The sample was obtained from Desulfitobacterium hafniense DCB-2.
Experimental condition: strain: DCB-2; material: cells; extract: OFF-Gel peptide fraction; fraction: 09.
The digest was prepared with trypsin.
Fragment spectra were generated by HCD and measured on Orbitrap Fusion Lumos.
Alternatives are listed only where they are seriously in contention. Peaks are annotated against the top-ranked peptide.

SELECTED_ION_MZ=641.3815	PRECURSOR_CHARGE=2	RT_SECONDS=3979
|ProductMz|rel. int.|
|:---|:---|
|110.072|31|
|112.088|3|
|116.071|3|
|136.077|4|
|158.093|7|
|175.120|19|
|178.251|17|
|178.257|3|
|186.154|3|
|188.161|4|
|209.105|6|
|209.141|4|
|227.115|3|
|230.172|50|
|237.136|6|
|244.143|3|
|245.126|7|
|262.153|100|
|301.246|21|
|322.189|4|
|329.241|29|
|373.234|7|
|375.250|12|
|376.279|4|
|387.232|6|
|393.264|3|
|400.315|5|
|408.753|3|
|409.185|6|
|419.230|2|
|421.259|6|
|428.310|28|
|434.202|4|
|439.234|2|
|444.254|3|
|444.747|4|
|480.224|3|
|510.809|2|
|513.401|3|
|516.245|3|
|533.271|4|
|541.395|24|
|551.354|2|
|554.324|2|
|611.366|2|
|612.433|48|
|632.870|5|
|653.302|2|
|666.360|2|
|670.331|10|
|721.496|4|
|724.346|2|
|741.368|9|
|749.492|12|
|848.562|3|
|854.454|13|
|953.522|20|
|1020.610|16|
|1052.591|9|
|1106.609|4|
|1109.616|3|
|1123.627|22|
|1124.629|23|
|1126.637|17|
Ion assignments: 175.120 = y1, 262.153 = y2, 434.202 = y4, 533.271 = y5, 670.331 = y6, 741.368 = y7, 854.454 = y8, 953.522 = y9, 329.241 = b1, 428.310 = b2, 541.395 = b3, 612.433 = b4, 749.492 = b5, 375.250 = b5^2, 848.562 = b6, 1020.610 = b8, 510.809 = b8^2, 554.324 = b9^2, 158.093 = y1-NH3, 244.143 = y2-H2O, 245.126 = y2-NH3, 516.245 = y5-NH3, 653.302 = y6-NH3, 724.346 = y7-NH3, 301.246 = a1, 400.315 = a2, 513.401 = a3, 721.496 = a5, 632.870 = precursor-NH3^2, 209.105 = int. AH, 209.141 = int. HV-CO, 237.136 = int. HV, 322.189 = int. LAH, 409.185 = int. HVGD, 421.259 = int. VLAH, 110.072 = imm. H, 112.088 = imm. R-NH3, 230.172 = tag ion
Candidates:
* (tmt)-VVLAHVGDSR (confidence 0.99)
Theoretical neutral mass: 1280.7404 Da
Organism: Desulfitobacterium hafniense
Observed mass: 1280.748 Da
Residues whose order the peaks leave open: G7-D8